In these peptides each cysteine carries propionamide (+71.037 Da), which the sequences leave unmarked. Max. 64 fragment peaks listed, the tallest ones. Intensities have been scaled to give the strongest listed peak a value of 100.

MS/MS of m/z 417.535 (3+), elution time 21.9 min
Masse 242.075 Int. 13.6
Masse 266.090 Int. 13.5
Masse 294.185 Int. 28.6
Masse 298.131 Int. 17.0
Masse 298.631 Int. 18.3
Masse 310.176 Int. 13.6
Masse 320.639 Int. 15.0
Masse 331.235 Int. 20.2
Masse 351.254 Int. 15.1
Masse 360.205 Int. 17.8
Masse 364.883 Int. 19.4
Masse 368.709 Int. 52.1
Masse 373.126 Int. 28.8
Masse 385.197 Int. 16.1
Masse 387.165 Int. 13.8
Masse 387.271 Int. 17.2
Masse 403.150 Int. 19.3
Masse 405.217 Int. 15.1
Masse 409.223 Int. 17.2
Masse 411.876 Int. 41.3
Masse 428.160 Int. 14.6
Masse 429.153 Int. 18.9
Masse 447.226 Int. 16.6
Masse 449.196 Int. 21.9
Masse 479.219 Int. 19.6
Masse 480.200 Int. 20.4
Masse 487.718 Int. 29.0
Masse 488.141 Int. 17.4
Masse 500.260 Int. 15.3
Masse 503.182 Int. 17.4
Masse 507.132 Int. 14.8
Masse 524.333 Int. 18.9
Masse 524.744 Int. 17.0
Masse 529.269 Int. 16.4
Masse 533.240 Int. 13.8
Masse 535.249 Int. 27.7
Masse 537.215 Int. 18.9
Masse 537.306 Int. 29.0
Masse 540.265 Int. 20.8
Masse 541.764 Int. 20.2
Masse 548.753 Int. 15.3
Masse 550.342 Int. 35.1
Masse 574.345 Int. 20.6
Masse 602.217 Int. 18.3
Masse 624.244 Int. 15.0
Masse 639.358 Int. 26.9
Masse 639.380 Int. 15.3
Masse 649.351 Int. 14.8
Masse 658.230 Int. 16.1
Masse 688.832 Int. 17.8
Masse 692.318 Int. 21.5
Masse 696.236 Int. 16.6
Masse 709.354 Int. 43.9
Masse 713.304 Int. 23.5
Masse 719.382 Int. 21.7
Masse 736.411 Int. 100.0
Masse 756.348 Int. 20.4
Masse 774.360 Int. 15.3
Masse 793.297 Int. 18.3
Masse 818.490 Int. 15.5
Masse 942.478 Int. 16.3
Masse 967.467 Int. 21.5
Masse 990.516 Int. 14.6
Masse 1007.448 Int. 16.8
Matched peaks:
387.271: y3 +VLR
524.333: y4 +H
639.358: y5 +D
736.411: y6 +P
368.709: y6++
967.467: y8 +GC
541.764: y9++ +D
719.382: y6-NH3
447.226: y7-NH3++
533.240: y9-NH3++
Leading candidate: APDGCPDHVLR
How sure: firm, 99%
Modifications: only the fixed ones | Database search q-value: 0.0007 | Protein match: Neurochondrin (NCDN, Q9UBB6) | Position in protein: 94-104 | Neutral mass: 1249.583 Da | Termini: one end was not made by the enzyme

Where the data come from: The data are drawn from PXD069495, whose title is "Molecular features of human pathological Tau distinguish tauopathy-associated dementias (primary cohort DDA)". The biological source of the sample is Homo sapiens. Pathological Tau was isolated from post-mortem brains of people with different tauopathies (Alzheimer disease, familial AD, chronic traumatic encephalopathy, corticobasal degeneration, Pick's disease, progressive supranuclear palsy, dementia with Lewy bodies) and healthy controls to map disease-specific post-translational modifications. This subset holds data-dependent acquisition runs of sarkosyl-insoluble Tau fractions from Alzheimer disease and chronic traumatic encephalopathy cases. The proteins underwent trypsin digestion. Recorded on timsTOF Pro.